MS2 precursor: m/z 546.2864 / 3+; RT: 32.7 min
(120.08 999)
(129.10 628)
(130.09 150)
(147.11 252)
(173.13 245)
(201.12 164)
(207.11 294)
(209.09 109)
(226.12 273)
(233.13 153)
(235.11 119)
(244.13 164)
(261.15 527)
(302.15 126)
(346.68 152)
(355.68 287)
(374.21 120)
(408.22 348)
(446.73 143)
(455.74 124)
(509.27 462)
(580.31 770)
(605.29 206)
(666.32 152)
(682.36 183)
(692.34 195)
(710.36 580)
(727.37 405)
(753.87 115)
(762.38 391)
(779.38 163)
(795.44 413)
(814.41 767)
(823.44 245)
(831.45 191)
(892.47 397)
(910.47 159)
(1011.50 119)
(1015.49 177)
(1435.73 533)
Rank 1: ISHRDTLSFATFNK (confidence 99%)
Modified residues: none
Chemical formula: C73H113N21O22
Monoisotopic mass: 1635.8369 Da
Cleavages seen: 10 of 13
Organism: Sordaria macrospora
Neutral mass: 1635.837 Da
Residues the ladder does not order: H3-T6
Assignments: 120.08 F immonium; 580.31 y5; 814.41 y7; 129.10 y1-18; 710.36 b6; 261.15 y2; 509.27 y4; 795.44 a7; 727.37 y6; 892.47 b8-18; 762.38 y13(2+); 408.22 y3; 207.11 SF-28 internal; 355.68 b6(2+); 147.11 y1; 173.13 a2; 823.44 b7; 692.34 b6-18; 682.36 a6; 244.13 y2-17; 201.12 b2; 910.47 b8; 346.68 b6-18(2+); 130.09 y1-17; 446.73 b8-18(2+); 455.74 b8(2+); 235.11 SF internal; 1011.50 y9-17; 753.87 y13-17(2+)

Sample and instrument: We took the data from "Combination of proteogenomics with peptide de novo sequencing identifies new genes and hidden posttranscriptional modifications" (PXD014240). The biological material was derived from Sordaria macrospora. Recorded for this sample: strain: R19027 (wild type); genotype: wild type; genome: PRJNA391581; material: mycelium; time: 7 days; medium: BMM liquid medium; method: trypsin digestion, pH 8. Digestion enzyme: trypsin.